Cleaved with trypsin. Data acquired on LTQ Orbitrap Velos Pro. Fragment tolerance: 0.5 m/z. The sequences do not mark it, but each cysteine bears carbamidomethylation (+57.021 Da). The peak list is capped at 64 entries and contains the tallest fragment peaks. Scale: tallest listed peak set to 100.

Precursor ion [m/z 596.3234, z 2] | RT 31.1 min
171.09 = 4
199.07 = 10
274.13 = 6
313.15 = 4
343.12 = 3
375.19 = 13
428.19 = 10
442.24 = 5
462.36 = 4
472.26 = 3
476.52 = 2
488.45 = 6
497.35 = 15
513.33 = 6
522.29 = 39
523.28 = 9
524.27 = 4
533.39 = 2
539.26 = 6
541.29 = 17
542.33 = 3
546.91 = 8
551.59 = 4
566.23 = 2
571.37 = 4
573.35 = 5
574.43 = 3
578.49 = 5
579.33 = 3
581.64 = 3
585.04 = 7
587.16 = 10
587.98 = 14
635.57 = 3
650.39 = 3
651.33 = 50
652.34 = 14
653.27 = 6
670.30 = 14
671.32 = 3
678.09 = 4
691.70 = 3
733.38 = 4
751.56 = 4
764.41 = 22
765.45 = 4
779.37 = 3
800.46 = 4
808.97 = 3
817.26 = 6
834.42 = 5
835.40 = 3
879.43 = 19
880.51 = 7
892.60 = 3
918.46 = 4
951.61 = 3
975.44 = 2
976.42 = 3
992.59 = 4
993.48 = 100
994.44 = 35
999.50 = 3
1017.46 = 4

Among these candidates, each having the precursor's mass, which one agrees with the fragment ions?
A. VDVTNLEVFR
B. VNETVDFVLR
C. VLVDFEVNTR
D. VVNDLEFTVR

D, peptide VVNDLEFTVR. Ion matches (b and y): 2 for A, 4 for B, 5 for C and 17 for D.

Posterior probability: 99%
Assignments: 274.13 (y2 +VR), 375.19 (y3 +T), 522.29 (y4 +F), 651.33 (y5 +E), 764.41 (y6 +L), 879.43 (y7 +D), 993.48 (y8 +N), 497.35 (y8++), 199.07 (b2 +VV), 313.15 (b3 +N), 428.19 (b4 +D), 541.29 (b5 +L), 670.30 (b6 +E), 918.46 (b8 +FT), 1017.46 (b9 +V), 975.44 (y8-H2O), 976.42 (y8-NH3), 800.46 (b7-NH3), 999.50 (b9-H2O), 171.09 (a2), 513.33 (a5), 587.16 (precursor-H2O++), 542.33 (b5 13C), 671.32 (b6 13C), 765.45 (y6 13C), 880.51 (y7 13C), 994.44 (y8 13C)